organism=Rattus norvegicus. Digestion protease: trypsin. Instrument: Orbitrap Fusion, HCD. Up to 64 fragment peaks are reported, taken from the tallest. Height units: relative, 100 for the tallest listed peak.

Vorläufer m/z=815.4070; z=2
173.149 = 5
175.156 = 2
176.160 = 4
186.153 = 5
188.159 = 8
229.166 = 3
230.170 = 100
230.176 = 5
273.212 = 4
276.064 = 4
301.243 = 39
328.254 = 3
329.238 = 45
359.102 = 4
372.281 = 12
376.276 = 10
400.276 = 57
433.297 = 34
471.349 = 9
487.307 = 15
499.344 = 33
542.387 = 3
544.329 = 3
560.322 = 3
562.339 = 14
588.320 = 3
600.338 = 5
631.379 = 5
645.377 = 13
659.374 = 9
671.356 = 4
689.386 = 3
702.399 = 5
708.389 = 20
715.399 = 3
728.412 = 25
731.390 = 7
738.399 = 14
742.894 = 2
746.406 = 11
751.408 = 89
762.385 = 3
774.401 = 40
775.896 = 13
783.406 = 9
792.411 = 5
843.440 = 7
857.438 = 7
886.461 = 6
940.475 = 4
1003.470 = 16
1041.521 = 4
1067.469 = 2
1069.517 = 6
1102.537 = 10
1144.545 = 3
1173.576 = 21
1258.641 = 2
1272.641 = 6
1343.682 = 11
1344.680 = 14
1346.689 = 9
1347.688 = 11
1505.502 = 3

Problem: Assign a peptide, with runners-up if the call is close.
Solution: [TMT6plex]-VAVC[Carbamidomethyl]DM[Oxidation]M[Oxidation]EGK[TMT6plex] (0.99)

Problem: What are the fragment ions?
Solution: 376.276 -> y1 | 433.297 -> y2 | 562.339 -> y3 | 329.238 -> b1 | 400.276 -> b2 | 499.344 -> b3 | 659.374 -> b4 | 774.401 -> b5 | 544.329 -> y3-H2O | 645.377 -> y4-CH4SO | 792.411 -> y5-CH4SO | 1067.469 -> y7-CH4SO | 857.438 -> b6-CH4SO | 301.243 -> a1 | 372.281 -> a2 | 471.349 -> a3 | 631.379 -> a4 | 746.406 -> a5 | 783.406 -> parent-CH4SO²⁺ | 230.170 -> intact tag

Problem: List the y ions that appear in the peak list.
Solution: y1, y2 and y3.